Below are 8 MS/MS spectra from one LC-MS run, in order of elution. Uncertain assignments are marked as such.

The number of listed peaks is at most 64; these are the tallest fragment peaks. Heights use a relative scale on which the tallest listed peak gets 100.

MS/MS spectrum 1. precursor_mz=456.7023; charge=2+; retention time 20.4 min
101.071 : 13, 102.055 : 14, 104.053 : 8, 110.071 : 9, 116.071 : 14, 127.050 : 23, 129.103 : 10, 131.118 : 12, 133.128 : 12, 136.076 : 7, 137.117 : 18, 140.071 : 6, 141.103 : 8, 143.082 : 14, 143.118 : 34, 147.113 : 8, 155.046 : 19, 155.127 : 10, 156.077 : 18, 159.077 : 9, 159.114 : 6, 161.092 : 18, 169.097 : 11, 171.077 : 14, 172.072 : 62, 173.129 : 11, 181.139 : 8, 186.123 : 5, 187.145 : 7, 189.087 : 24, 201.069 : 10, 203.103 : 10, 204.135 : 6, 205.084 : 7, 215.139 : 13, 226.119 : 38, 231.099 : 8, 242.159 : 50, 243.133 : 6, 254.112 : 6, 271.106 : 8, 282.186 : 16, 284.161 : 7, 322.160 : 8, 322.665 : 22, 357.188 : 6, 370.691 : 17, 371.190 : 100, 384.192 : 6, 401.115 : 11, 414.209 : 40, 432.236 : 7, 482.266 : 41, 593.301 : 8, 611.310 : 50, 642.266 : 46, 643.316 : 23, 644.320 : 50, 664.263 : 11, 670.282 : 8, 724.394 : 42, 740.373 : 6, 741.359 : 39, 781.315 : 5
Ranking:
1) GNVC[+125.0477]GDSK[+8.0142] | 90%
Source protein: Elongation factor 1-alpha 2 (EEF1A2, Q05639)
Peak labels: 137.117 -> y1-H2O, 155.046 -> b2-NH3, 155.127 -> y1, 172.072 -> b2, 242.159 -> y2, 254.112 -> b3-NH3, 357.188 -> y3, 401.115 -> internal C[+125.0477]GD, 414.209 -> y4, 642.266 -> y5

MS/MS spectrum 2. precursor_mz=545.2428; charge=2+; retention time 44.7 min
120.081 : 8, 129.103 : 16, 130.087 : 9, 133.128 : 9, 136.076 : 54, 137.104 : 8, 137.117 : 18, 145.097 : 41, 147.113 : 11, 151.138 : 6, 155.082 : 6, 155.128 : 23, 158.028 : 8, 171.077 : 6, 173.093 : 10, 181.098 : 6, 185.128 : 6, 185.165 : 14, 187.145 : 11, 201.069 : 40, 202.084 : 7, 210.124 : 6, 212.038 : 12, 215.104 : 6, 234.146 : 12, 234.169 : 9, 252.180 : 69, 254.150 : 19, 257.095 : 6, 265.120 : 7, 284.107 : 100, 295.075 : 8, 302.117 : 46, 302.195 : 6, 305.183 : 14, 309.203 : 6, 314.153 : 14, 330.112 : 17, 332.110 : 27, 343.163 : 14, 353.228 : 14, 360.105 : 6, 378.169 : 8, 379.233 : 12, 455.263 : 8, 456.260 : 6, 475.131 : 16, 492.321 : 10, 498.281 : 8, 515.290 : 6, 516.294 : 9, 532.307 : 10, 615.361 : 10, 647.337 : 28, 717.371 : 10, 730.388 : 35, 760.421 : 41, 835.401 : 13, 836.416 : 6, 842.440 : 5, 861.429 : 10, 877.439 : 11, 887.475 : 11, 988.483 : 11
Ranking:
1) C[+125.0477]MDVYTPK[+8.0142] | 90%
Source protein: Casein kinase II subunit beta (CSNK2B, P67870)
Peak labels: 136.076 -> imm(Y), 137.117 -> y1-H2O, 155.128 -> y1, 201.069 -> a1, 234.169 -> y2-H2O, 252.180 -> y2, 332.110 -> a2, 353.228 -> y3, 360.105 -> b2, 378.169 -> internal DVY, 475.131 -> b3, 498.281 -> y4-H2O, 516.294 -> y4, 615.361 -> y5, 730.388 -> y6, 861.429 -> y7

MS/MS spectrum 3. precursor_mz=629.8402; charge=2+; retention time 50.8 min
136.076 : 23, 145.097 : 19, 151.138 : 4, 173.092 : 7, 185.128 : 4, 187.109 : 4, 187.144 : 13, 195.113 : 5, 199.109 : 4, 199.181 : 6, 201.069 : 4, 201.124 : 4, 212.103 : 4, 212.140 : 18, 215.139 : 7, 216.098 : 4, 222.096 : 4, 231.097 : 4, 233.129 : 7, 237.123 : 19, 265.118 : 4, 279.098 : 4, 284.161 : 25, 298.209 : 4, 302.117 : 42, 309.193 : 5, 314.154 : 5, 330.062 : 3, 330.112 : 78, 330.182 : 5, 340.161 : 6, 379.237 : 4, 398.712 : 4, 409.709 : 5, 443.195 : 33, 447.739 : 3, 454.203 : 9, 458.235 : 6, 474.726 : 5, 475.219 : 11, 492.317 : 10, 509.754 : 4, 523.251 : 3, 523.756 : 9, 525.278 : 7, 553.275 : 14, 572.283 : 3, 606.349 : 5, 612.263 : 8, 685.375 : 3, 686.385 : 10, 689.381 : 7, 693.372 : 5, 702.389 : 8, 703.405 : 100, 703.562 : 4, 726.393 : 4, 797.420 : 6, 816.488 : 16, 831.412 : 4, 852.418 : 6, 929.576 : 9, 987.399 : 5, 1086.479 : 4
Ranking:
1) TC[+125.0477]LIPNQNVK[+4.0251] | 70%
Peak labels: 151.138 -> y1, 212.103 -> internal PN, 302.117 -> a2, 330.112 -> b2, 340.161 -> internal PNQ, 443.195 -> b3, 454.203 -> internal PNQN, 492.317 -> y4, 553.275 -> internal PNQNV, 606.349 -> y5, 686.385 -> y6-NH3, 703.405 -> y6, 816.488 -> y7, 929.576 -> y8

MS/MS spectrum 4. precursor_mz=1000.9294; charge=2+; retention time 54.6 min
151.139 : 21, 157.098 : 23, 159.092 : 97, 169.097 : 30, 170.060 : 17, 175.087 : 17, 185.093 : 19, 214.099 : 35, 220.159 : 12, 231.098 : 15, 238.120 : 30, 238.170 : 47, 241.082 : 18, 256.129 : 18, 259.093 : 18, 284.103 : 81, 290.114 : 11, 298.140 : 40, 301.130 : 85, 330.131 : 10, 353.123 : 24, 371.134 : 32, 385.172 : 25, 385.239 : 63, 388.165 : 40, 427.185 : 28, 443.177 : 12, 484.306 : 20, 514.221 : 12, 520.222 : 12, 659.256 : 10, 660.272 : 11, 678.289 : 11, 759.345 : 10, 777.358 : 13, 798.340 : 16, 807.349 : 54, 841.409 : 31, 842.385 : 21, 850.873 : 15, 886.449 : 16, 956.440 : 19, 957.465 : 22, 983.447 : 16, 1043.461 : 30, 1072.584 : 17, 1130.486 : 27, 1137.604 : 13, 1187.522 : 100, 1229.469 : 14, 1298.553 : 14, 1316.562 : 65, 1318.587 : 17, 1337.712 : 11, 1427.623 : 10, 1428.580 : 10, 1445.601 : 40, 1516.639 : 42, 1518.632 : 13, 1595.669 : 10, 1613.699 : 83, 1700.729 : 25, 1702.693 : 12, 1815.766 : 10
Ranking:
1) WNSPAEEGSSDC[+125.0477]EVFSK[+4.0251] | 90%
Source protein: Heat shock 70 kDa protein 4 (HSPA4, P34932)
Peak labels: 151.139 -> y1, 157.098 -> internal SP-CO, 159.092 -> imm(W), 169.097 -> internal PA, 185.093 -> internal SP, 220.159 -> y2-H2O, 231.098 -> internal EE-CO, 238.120 -> internal SPA-H2O, 238.170 -> y2, 241.082 -> internal EE-H2O, 256.129 -> internal SPA, 259.093 -> internal EE, 284.103 -> b2-NH3, 298.140 -> internal PAE, 301.130 -> b2, 330.131 -> internal AEE, 371.134 -> b3-NH3, 385.172 -> internal SPAE, 385.239 -> y3, 388.165 -> b3, 427.185 -> internal PAEE, 484.306 -> y4, 798.340 -> y14-H2O^2+, 807.349 -> y14^2+, 841.409 -> y6, 850.873 -> y15^2+, 956.440 -> y7, 1043.461 -> y8, 1130.486 -> y9, 1187.522 -> y10, 1298.553 -> y11-H2O, 1316.562 -> y11, 1428.580 -> y12-NH3, 1445.601 -> y12, 1516.639 -> y13, 1595.669 -> y14-H2O, 1613.699 -> y14, 1700.729 -> y15

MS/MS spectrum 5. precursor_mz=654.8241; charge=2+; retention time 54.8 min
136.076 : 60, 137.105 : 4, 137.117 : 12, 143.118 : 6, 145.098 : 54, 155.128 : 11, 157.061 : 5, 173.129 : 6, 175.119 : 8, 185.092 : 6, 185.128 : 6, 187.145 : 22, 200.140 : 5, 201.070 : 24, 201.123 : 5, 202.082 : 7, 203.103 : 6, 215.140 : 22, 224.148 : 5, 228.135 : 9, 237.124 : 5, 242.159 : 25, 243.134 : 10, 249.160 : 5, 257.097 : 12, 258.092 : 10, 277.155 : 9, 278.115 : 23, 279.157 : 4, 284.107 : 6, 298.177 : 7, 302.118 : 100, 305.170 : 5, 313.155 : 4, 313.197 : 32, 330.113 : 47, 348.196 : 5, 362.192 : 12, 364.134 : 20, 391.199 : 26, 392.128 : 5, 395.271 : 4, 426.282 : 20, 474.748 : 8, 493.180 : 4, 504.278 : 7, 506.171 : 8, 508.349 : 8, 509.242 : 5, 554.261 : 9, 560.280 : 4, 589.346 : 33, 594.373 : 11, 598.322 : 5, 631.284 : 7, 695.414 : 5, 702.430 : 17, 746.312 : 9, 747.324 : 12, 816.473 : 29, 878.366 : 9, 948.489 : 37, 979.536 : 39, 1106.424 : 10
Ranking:
1) TC[+125.0477]YNIYLASK[+8.0142] | 90%
Peak labels: 136.076 -> imm(Y), 137.117 -> y1-H2O, 155.128 -> y1, 185.128 -> internal LA, 200.140 -> internal NI-CO, 224.148 -> y2-H2O, 228.135 -> internal NI, 242.159 -> y2, 249.160 -> internal IY-CO, 277.155 -> internal IY, 278.115 -> internal YN, 302.118 -> a2, 313.197 -> y3, 330.113 -> b2, 348.196 -> internal YLA, 364.134 -> internal C[+125.0477]Y-CO, 391.199 -> internal YNI, 392.128 -> internal C[+125.0477]Y, 426.282 -> y4, 493.180 -> b3, 506.171 -> internal C[+125.0477]YN, 554.261 -> internal YNIY, 589.346 -> y5, 702.430 -> y6, 816.473 -> y7, 979.536 -> y8

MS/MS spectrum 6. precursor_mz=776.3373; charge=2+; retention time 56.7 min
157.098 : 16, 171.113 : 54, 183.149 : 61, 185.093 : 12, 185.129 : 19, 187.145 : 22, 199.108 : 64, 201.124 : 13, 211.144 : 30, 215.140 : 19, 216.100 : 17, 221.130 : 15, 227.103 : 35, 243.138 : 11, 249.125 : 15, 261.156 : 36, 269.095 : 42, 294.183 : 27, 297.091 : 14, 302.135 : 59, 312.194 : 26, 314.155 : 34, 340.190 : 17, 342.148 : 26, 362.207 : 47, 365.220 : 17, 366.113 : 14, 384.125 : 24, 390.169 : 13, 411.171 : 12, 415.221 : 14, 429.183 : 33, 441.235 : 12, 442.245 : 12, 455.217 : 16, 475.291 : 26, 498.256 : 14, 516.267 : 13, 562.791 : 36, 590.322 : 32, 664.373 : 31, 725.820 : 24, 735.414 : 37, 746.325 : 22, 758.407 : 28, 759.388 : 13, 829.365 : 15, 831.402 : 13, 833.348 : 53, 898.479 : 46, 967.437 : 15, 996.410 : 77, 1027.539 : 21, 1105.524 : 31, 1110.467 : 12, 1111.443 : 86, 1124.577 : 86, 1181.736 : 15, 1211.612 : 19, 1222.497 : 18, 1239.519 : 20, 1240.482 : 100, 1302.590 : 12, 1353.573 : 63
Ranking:
1) TPLEDYSGEC[+125.0477]FR[+10.0083] | 90%
Source protein: Probable ATP-dependent RNA helicase DHX37 (DHX37, Q8IY37)
Peak labels: 171.113 -> a2, 185.129 -> y1, 199.108 -> b2, 294.183 -> b3-H2O, 312.194 -> b3, 340.190 -> internal PLE, 441.235 -> b4, 455.217 -> internal PLED, 725.820 -> y11^2+, 746.325 -> y5, 833.348 -> y6, 996.410 -> y7, 1111.443 -> y8, 1240.482 -> y9, 1353.573 -> y10

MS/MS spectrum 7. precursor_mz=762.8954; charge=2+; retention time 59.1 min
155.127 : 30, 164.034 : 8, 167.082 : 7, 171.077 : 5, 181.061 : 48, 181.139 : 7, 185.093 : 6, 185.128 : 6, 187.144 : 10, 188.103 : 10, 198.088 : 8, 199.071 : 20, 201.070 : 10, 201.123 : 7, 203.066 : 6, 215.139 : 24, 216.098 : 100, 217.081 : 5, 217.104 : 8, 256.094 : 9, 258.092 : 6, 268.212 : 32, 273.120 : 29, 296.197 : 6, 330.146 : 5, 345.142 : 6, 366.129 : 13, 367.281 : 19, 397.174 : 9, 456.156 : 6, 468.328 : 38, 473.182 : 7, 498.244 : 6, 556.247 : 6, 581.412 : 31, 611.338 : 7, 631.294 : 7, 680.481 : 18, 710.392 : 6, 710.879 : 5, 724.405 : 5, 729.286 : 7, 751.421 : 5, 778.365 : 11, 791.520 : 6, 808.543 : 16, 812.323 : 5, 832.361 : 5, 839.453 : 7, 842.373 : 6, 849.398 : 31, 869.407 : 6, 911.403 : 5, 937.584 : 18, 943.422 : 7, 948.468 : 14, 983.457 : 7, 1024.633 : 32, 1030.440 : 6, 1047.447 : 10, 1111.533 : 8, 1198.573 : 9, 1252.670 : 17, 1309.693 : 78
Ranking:
1) SQGC[+125.0477]SEQVLTVLK[+8.0142] | 90%
Source protein: DNA-dependent protein kinase catalytic subunit (PRKDC, P78527)
Peak labels: 155.127 -> y1, 187.144 -> internal LT-CO, 188.103 -> a2, 198.088 -> b2-H2O, 199.071 -> b2-NH3, 201.123 -> internal TV, 215.139 -> internal LT, 216.098 -> b2, 217.081 -> internal SE, 256.094 -> b3-NH3, 268.212 -> y2, 273.120 -> b3, 345.142 -> internal SEQ, 367.281 -> y3, 468.328 -> y4, 581.412 -> y5, 680.481 -> y6, 791.520 -> y7-NH3, 808.543 -> y7, 937.584 -> y8, 1252.670 -> y10, 1309.693 -> y11

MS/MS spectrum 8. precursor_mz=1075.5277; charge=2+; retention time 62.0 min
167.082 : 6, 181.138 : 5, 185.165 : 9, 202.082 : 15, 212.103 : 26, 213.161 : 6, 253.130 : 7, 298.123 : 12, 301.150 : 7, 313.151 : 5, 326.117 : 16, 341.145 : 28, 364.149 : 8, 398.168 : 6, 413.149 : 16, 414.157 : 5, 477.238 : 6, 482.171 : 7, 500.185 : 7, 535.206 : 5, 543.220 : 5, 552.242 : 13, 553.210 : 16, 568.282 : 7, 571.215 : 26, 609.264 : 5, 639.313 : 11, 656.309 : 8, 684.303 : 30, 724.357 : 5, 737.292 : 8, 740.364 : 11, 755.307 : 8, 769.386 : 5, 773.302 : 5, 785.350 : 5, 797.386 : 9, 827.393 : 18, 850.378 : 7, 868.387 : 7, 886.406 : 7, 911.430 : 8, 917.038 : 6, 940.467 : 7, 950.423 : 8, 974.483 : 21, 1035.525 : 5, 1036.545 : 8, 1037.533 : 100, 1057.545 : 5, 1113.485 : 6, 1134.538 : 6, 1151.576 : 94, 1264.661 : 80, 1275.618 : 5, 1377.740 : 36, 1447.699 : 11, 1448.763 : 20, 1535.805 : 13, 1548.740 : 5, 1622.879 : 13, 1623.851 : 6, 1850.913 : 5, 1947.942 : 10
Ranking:
1) TTPC[+125.0477]SSAIINPLSTAGNSER[+6.0201] | 90%
Source protein: Receptor-interacting serine/threonine-protein kinase 2 (RIPK2, O43353)
Peak labels: 181.138 -> y1, 202.082 -> internal NS, 212.103 -> internal NP, 298.123 -> internal PC[+125.0477]-CO, 326.117 -> internal PC[+125.0477], 413.149 -> internal PC[+125.0477]S, 568.282 -> y5, 571.215 -> internal PC[+125.0477]SSA, 639.313 -> y6, 684.303 -> internal PC[+125.0477]SSAI, 740.364 -> y7, 755.307 -> b7-H2O, 773.302 -> b7, 827.393 -> y8, 868.387 -> b8-H2O, 886.406 -> b8, 940.467 -> y9, 974.483 -> y18^2+, 1037.533 -> y10, 1134.538 -> y11-NH3, 1151.576 -> y11, 1264.661 -> y12, 1377.740 -> y13, 1448.763 -> y14, 1535.805 -> y15, 1850.913 -> y17, 1947.942 -> y18

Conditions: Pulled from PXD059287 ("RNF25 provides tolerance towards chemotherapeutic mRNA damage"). Sampled organism(s): Homo sapiens. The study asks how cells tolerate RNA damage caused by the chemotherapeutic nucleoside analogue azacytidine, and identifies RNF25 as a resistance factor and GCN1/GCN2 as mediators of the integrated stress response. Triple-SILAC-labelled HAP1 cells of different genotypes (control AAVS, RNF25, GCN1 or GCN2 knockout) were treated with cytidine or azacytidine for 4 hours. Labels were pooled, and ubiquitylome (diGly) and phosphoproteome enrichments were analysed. Conditions of this sample: strain: HAP1; material: cells; dose: 5 µM; time: 4 hours; extract: diGly (ubiquitin remnant) peptide enrichment. The sample was digested using trypsin. The mass spectrometer used was Q Exactive Plus, with HCD as the fragmentation method.